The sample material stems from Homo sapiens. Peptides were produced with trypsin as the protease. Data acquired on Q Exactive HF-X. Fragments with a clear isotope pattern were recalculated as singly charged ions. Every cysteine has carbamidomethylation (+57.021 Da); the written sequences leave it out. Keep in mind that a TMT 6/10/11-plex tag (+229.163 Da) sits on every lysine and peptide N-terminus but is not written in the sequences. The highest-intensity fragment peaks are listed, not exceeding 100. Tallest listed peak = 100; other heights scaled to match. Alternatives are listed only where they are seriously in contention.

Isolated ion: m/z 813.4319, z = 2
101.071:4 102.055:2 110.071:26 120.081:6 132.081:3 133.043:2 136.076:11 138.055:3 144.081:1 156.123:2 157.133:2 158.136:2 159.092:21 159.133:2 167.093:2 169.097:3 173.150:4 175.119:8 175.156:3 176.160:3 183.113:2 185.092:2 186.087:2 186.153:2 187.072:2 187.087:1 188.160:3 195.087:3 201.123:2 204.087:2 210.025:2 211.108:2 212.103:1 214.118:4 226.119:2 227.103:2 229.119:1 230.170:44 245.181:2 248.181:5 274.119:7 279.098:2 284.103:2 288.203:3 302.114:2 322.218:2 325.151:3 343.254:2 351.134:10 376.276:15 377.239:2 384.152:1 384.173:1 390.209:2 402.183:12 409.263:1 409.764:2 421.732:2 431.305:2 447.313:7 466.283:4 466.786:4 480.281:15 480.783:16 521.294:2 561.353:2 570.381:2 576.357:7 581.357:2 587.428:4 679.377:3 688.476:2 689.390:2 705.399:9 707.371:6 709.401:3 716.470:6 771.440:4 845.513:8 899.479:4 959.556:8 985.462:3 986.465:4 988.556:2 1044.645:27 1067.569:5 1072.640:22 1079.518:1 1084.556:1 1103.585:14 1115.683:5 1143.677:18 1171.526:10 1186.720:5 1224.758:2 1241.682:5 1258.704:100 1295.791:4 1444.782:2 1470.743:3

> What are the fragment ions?
b1 587.428; b2 716.470; b3 845.513; b4 959.556; b4^2 480.281; b5 1072.640; b6 1143.677; b7 1258.704; b8 1444.782; b7-NH3 1241.682; a2 688.476; a5 1044.645; a6 1115.683; imm. E 102.055; imm. Y 136.076; imm. W 159.092; intact tag 230.170; b4^2 M+1 480.783

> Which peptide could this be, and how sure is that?
1) KEENLADWY (prob. 0.99)